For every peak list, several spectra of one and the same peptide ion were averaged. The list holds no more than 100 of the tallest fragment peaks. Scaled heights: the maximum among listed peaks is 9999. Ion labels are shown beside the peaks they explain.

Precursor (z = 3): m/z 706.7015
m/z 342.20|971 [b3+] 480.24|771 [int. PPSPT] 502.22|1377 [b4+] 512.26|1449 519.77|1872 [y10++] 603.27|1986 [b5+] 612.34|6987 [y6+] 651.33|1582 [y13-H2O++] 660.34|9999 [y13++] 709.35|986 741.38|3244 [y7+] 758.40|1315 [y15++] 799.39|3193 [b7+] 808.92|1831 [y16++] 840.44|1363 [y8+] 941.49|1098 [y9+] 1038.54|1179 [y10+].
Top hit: DLLC[+57.0215]TPVPPSPTVEPTPAAR (prob. 90%)
Modifications: carbamidomethylation on C4; Intensity explained: 94%; Order not fixed by the main ion series: D1-L3, P6-V7, P8-S10, P15-R20

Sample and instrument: The sample was prepared from Zea mays. Note that fragmentation was by CID.